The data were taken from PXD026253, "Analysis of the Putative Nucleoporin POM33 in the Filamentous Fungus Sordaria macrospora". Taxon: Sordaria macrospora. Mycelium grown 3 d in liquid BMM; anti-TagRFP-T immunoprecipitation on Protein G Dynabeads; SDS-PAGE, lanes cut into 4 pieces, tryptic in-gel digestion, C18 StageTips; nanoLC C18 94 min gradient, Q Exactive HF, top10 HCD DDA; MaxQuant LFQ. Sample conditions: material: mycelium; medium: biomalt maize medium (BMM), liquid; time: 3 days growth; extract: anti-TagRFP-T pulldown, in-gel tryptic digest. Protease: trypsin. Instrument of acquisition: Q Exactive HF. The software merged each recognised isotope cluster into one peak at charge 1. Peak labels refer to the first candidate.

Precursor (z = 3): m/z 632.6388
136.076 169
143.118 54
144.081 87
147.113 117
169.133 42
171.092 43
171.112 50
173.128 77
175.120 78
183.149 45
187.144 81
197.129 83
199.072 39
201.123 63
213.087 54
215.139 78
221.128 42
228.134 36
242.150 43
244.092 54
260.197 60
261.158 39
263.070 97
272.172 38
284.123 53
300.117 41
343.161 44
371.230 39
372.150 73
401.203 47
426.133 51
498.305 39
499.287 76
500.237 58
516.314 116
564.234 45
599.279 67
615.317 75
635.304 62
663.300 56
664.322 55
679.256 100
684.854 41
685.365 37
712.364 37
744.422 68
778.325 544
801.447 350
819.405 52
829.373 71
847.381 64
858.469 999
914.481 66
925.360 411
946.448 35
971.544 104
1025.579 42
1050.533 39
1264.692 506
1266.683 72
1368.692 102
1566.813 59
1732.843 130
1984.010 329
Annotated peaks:
ion	m/z
y1+	147.113
y2+	260.197
y4+	516.314
y6+	744.422
y7+	801.447
y8+	858.469
y9+	971.544
b2+	197.129
b5+	500.237
b6+	663.300
b7+	778.325
b8+	925.360
y3-NH3+	371.230
y4-H2O+	498.305
y4-NH3+	499.287
y16-CH4SO+	1732.843
a2+	169.133
a6+	635.304
internal IG-CO	143.118
internal IG	171.112
internal PD	213.087
internal IGG	228.134
internal QI	242.150
internal DQ	244.092
internal DM[Oxidation]	263.070
internal PDS	300.117
internal GGLD	343.161
internal DQQ	372.150
internal YDM[Oxidation]	426.133
internal PDSTY	564.234
internal PDSTYD	679.256
immonium Y	136.076
ID: VPDSTYDM[Oxidation]IGGLDQQIK - almost certain
PTMs: oxidation on M8
Calculated monoisotopic mass: 1894.8982 Da
Precursor mass error: -1.9 ppm
Matched intensity: 63%
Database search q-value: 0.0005
From protein: 26S proteasome regulatory subunit 8 homolog (SMACR_04125, A0A8S8ZHT0)
Residues: 126-142
Observed mass: 1894.895 Da